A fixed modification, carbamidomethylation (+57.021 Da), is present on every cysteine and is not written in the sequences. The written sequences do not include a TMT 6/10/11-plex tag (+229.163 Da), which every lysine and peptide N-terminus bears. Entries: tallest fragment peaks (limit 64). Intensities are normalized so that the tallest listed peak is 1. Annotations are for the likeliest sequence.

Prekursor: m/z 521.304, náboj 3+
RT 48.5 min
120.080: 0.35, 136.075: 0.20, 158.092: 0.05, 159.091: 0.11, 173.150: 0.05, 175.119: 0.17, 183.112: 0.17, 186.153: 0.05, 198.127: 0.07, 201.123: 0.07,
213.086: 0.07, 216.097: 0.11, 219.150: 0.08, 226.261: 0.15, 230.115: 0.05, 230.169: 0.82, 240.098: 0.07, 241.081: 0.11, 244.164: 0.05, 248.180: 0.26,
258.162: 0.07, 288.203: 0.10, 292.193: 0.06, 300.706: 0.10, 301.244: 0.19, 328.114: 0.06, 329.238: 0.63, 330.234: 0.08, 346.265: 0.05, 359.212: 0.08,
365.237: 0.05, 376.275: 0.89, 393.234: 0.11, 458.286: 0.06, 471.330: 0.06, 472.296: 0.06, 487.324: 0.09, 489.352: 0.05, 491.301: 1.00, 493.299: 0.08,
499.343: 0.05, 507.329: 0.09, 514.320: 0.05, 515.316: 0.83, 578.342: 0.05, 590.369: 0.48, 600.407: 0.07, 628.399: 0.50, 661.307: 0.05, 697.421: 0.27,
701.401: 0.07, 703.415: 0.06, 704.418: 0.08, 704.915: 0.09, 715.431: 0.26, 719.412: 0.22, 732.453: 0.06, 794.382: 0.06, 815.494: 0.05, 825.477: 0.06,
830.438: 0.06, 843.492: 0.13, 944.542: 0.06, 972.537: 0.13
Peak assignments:
| m/z | ion |
|---|---|
| 376.275 | y1 +K |
| 491.301 | y2 +D |
| 590.369 | y3 +V |
| 719.412 | y4 +E |
| 329.238 | b1 +V |
| 515.316 | b2 +W |
| 628.399 | b3 +L |
| 715.431 | b4 +S |
| 843.492 | b5 +Q |
| 972.537 | b6 +E |
| 701.401 | y4-H2O |
| 830.438 | y5-NH3 |
| 697.421 | b4-H2O |
| 825.477 | b5-H2O |
| 301.244 | a1 |
| 487.324 | a2 |
| 600.407 | a3 |
| 815.494 | a5 |
| 944.542 | a6 |
| 183.112 | internal LS-H2O |
| 201.123 | internal LS |
| 216.097 | internal SQ |
| 159.091 | imm W |
| 230.169 | tag ion |
Peptide call: VWLSQEVDK - 99%
Mods: only the fixed ones | Molecular formula: C66[13C]8H118N14[15N]2O20 | Calculated mass: 1560.8917 Da | Share of listed intensity explained: 68% | Protein: Sperm-associated antigen 5 (SPAG5, Q96R06) | Protein positions: 1113-1121 | Taxon: Homo sapiens | Observed mass: 1560.890 Da | Residues the ladder does not order: none

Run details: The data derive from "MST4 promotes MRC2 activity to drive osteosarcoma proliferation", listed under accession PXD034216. Taxonomy: Homo sapiens. Recorded for this sample: strain: SaOS-2; material: osteosarcoma cells; tmt mix: MST4 overexpression and empty vector control, three replicates each. Protease for the digest: trypsin. MS/MS on Orbitrap Fusion, fragmentation by HCD.